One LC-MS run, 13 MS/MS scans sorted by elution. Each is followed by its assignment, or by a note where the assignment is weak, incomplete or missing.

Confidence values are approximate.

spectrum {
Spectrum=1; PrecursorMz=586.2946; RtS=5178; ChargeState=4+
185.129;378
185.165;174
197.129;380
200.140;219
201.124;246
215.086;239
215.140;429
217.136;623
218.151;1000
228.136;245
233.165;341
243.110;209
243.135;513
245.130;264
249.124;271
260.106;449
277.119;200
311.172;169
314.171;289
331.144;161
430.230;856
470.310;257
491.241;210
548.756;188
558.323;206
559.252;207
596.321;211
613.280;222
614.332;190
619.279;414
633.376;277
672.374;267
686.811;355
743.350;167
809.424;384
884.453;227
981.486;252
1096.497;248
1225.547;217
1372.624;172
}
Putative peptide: GLGAMIAIELFEDGDHNKPDAK picked at isotope +1
Confidence in the match: 99%
Theoretical neutral mass: 2340.1420 Da
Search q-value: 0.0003
Observed mass: 2341.149 Da (M+1 peak)
Fragment matches: int IA = 185.129; a3 = 200.140; y2-NH3 = 201.124; int IE-CO = 215.140; int MI-CO = 217.136; y2 = 218.151; b3 = 228.136; int IE = 243.135; int MI = 245.130; int FE-CO = 249.124; int GAM = 260.106; int FE = 277.119; int AIE = 314.171; y4 = 430.230; y9++ = 491.241; y10++ = 548.756; y5 = 558.323; b7-H2O = 596.321; y11++ = 613.280; b7 = 614.332; y6 = 672.374; y12++ = 686.811; y13++ = 743.350; y7 = 809.424; y9 = 981.486; y10 = 1096.497; y11 = 1225.547; y12 = 1372.624

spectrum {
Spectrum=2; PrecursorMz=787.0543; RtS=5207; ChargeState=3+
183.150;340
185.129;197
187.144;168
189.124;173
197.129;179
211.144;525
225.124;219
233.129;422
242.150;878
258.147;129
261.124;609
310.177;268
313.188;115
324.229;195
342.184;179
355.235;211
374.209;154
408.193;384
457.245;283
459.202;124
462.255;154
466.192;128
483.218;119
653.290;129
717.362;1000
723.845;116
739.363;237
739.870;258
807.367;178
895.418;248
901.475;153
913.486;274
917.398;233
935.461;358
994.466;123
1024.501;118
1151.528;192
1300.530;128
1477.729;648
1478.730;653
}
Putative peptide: AIDDHTLEVTLSEPVPYFYK and a sodium ion in place of a proton (+21.982 Da), position not fixed by the fragments
Confidence in the match: 40%
Observed mass: 2358.141 Da
Fragment matches: b2 = 185.129; y2 = 310.177; int PYF = 408.193; y3 = 457.245; b8++ = 459.202; b6 = 653.290; y5 = 717.362; b13++ = 723.845; y7 = 913.486; b8 = 917.398

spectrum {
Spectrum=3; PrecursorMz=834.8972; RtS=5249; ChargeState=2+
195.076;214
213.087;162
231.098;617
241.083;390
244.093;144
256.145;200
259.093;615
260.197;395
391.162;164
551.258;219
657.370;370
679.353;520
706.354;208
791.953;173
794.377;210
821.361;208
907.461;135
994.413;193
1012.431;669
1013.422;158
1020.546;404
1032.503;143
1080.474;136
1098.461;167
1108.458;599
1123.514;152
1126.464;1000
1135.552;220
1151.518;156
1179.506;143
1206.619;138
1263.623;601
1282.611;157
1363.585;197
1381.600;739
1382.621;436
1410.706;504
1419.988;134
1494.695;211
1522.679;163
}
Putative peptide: EEFGGELIDGGPWLK plus a sodium ion in place of a proton (+21.982 Da), site not determined
Confidence in the match: 90%
Observed mass: 1667.780 Da
Fragment matches: a2 = 231.098; b2-H2O = 241.083; int GGE = 244.093; b2 = 259.093; y2 = 260.197; int EFGG = 391.162; y6 = 657.370; y7 = 794.377; y8 = 907.461; b9-H2O = 994.413; b9 = 1012.431; y9 = 1020.546; b11-H2O = 1108.458; b11 = 1126.464; y11 = 1206.619; y12 = 1263.623; y13 = 1410.706; b14 = 1522.679

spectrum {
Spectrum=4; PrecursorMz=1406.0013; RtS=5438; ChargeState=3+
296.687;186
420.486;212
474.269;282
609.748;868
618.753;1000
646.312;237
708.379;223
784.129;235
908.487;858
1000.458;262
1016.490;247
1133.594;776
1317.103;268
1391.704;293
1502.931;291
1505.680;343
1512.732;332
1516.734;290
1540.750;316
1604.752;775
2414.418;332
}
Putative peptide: RM(ox)IEAC(cam)DENTIGVVPTFGVTYTGNYEFPQPLHDALDK picked at isotope +2
Confidence in the match: 50%
Runners-up: RM(ox)IEAC(cam)DENTIGVVPTFGVTYTGN(deam)YEFPQPLHDALDK picked at isotope +1 - 10%
The 1 Da shift has two readings: isotope or deamidation.
Observed mass: 4214.982 Da (M+2 peak)
Fragment matches for the leading candidate: b10-H2O++ = 609.748; b10++ = 618.753; y8 = 908.487; y10 = 1133.594; y12-H2O = 1391.704; b13 = 1505.680; b14-CH4SO = 1540.750; b14 = 1604.752

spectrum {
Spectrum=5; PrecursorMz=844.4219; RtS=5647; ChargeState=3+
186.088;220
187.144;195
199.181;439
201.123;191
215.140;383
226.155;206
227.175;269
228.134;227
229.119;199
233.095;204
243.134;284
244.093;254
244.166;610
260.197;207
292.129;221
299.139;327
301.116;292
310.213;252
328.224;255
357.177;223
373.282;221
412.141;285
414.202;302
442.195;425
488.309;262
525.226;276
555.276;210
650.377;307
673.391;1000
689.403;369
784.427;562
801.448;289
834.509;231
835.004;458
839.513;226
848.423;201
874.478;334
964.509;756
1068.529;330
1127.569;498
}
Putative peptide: LLTMIEM(ox)PTGGELYYQGQDLLK picked at isotope +2
Confidence in the match: 65%
Runners-up: LLTM(ox)IEMPTGGELYYQGQDLLK picked at isotope +2 - 20%
Positional isomers that this scan does not fully resolve.
Observed mass: 2530.244 Da (M+2 peak)
Fragment matches for the leading candidate: int QG = 186.088; y3++ = 187.144; a2 = 199.181; int DL-CO = 201.123; int LT = 215.140; b2 = 227.175; int DL = 229.119; int TM = 233.095; int IE = 243.134; int QD = 244.093; y2 = 260.197; int YQ = 292.129; int GQD = 301.116; b3-H2O = 310.213; b3 = 328.224; int QDL = 357.177; y3 = 373.282; int GQDL = 414.202; int PTGGE = 442.195; y4 = 488.309; int PTGGEL = 555.276; y6 = 673.391; y7-NH3 = 784.427; y7 = 801.448; b7 = 848.423; y8 = 964.509; y9 = 1127.569

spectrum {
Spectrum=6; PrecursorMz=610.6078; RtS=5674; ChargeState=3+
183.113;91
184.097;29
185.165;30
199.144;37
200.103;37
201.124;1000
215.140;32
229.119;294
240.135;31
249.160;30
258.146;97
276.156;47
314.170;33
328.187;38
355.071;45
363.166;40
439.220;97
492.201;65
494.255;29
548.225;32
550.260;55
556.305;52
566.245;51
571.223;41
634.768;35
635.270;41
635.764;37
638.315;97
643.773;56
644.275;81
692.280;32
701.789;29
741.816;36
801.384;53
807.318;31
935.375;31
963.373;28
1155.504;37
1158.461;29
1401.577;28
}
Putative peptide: DLVVDMGQFYAQYEK with an aluminium ion in place of three protons (+23.958 Da); the site is not settled
Confidence in the match: 90%
Observed mass: 1828.802 Da
Fragment matches: int VV = 199.144; int AQ = 200.103; a2 = 201.124; b2 = 229.119; y2-H2O = 258.146; y2 = 276.156; b3 = 328.187; int YAQ = 363.166; y3 = 439.220; b5-H2O = 548.225; y4-NH3 = 550.260; b5 = 566.245; y5 = 638.315; y6 = 801.384

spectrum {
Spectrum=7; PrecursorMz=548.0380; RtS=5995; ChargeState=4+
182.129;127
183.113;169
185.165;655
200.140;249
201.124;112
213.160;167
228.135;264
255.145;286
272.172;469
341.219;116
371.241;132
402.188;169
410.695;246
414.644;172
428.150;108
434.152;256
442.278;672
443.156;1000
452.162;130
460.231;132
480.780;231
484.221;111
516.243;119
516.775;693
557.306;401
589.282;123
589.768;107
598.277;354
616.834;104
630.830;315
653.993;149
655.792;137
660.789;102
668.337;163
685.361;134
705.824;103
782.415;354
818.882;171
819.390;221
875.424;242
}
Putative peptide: unknown
Observed mass: 2188.123 Da

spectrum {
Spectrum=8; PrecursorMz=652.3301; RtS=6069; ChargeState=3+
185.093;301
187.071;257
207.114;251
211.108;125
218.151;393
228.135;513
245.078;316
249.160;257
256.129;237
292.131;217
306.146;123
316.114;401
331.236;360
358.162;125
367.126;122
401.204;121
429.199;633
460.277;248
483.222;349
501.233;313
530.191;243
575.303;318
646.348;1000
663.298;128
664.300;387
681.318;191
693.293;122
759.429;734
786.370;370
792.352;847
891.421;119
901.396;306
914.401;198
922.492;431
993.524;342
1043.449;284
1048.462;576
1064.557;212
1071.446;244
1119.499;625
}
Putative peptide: VQN(deam)ASYQVAAYLADEIAK
Confidence in the match: 95%
Theoretical neutral mass: 1953.9684 Da
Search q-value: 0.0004
Observed mass: 1953.968 Da
Fragment matches: int N(deam)A = 187.071; b2-NH3 = 211.108; y2 = 218.151; b2 = 228.135; int DE = 245.078; int YQ = 292.131; int AAY = 306.146; int ADE = 316.114; y3 = 331.236; int DEI = 358.162; int LADE = 429.199; y4 = 460.277; b5-H2O = 483.222; b5 = 501.233; y5 = 575.303; y6 = 646.348; b6 = 664.300; y7 = 759.429; b7 = 792.352; b8 = 891.421; y8 = 922.492; y9 = 993.524; y10 = 1064.557

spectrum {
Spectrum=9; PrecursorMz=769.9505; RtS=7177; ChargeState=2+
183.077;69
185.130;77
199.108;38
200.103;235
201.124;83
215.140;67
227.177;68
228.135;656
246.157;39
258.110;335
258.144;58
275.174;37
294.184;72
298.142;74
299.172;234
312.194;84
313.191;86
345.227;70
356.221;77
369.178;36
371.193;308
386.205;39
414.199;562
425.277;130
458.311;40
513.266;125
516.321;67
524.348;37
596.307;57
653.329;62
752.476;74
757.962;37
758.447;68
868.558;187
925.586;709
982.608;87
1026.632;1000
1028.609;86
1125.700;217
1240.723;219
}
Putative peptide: (carb)-LAADVTGVPTLLVAR
Confidence in the match: 90%
Theoretical neutral mass: 1537.8828 Da
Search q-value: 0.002
Observed mass: 1537.886 Da
Fragment matches: int PT = 199.108; int VT = 201.124; int TL = 215.140; int LL = 227.177; b2 = 228.135; y2 = 246.157; int AAD = 258.110; int VTG = 258.144; int PTL-H2O = 294.184; b3 = 299.172; int PTL = 312.194; y3 = 345.227; a4 = 386.205; b4 = 414.199; int PTLL = 425.277; y4 = 458.311; b5 = 513.266; int PTLLV = 524.348; b6-H2O = 596.307; b7-H2O = 653.329; y8 = 868.558; y9 = 925.586; y10 = 1026.632; y11 = 1125.700; y12 = 1240.723

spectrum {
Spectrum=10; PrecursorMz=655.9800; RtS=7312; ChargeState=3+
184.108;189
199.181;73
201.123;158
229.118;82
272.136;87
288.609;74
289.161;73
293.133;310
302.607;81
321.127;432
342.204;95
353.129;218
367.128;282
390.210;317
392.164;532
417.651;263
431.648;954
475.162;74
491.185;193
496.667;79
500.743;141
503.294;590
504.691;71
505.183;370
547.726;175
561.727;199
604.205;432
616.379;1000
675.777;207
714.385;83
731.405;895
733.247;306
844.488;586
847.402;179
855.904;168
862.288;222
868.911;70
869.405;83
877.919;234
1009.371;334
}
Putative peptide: NPPAGEEEFLLDLLTNR, carrying a calcium ion in place of two protons (+37.947 Da) at an undetermined site
Confidence in the match: 85%
Observed mass: 1964.918 Da
Fragment matches: a2 = 184.108; int LD-CO = 201.123; int LD = 229.118; y2-NH3 = 272.136; y2 = 289.161; int LLD = 342.204; y3 = 390.210; y4 = 503.294; b6 = 604.205; y5 = 616.379; y6-NH3 = 714.385; y6 = 731.405; b7 = 733.247; y7 = 844.488; b8 = 862.288; y15-H2O++ = 868.911; y15-NH3++ = 869.405; y15++ = 877.919

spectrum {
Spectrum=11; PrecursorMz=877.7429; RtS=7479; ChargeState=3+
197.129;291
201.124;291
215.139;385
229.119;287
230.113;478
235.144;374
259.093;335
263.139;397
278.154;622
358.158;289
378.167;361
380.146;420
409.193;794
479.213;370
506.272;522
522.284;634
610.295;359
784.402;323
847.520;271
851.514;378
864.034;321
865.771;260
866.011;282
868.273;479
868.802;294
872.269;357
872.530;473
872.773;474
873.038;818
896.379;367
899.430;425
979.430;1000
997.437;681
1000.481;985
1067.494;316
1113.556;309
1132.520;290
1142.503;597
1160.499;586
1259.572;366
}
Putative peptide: VMELHNDGTYVEEITDYVLMMK picked at isotope +1
Confidence in the match: 98%
Theoretical neutral mass: 2629.2114 Da
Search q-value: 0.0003
Observed mass: 2630.207 Da (M+1 peak)
Fragment matches: int IT-H2O = 197.129; int VE-CO = 201.124; int IT = 215.139; int VE = 229.119; int YV-CO = 235.144; int EE = 259.093; int YV = 263.139; y2 = 278.154; int VEE = 358.158; int DYV = 378.167; int TDY = 380.146; y3 = 409.193; int TDYV = 479.213; y4 = 522.284; b5 = 610.295; y6 = 784.402; b8 = 896.379; y7 = 899.430; b9-H2O = 979.430; b9 = 997.437; y8 = 1000.481; y9 = 1113.556; b10-H2O = 1142.503; b10 = 1160.499; b11 = 1259.572

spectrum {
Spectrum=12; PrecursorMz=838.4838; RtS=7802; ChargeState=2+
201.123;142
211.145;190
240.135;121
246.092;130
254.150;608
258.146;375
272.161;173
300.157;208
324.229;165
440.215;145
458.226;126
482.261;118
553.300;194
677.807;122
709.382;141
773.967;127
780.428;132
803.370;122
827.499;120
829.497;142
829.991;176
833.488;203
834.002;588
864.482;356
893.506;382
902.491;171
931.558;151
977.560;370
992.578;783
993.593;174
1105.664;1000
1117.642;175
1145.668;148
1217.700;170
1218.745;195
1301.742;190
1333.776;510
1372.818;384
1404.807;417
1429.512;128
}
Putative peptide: unknown
Observed mass: 1674.953 Da

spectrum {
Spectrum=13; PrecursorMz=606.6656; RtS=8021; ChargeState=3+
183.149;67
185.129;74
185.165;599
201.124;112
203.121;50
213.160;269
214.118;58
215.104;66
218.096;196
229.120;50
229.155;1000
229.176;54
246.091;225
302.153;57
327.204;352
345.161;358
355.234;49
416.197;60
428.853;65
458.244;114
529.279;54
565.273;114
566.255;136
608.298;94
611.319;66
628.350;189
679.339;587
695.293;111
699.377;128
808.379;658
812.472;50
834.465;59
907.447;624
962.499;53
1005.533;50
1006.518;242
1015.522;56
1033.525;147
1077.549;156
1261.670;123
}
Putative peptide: no peptide assigned
Observed mass: 1816.975 Da

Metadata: Sample conditions: organism: Escherichia coli prey with Bdellovibrio bacteriovorus predator; strain: B. bacteriovorus HD100 Δbd0875 on E. coli S17-1; material: empty bdelloplasts enriched by Percoll gradient; genotype: predator deletion of bd0875 (MIDAS adhesin). Protein cleavage by trypsin. Instrument used: Q Exactive. Fragmentation used: HCD.